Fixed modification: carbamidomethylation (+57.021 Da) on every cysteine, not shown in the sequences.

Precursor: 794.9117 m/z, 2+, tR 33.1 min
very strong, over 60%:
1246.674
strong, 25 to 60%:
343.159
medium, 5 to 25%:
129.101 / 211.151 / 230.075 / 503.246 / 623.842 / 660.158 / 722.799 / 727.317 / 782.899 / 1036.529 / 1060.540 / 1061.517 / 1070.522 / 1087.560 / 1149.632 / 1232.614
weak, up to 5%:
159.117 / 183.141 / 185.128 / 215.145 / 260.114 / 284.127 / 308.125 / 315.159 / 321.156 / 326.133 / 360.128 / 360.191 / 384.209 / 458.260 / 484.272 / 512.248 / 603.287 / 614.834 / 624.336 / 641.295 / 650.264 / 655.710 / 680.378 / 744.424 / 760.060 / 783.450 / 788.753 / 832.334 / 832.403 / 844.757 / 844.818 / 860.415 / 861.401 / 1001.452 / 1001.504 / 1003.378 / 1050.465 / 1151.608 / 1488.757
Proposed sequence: NDIPIYEAEVGAAVK (90%)
Calculated monoisotopic mass: 1587.8144 Da; Intensity explained: 52%; Bond coverage: 5 of 14; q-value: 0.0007; Neutral mass: 1587.809 Da; Stretches of unproven order: N1-D2, Y6-E7, A8-K15
What each peak is: y1-H2O 129.101 | b2 230.075 | b3-NH3 326.133 | b3 343.159 | int. PIYE 503.246 | y12-H2O(2+) 614.834 | y12(2+) 623.842 | y13(2+) 680.378 | y8 744.424 | y10 1036.529 | y11 1149.632 | y12 1246.674

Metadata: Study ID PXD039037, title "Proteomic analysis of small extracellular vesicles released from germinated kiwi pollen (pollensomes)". The biological material was derived from Actinidia chinensis. Digestion was done with trypsin. The peptides were measured on TripleTOF 6600.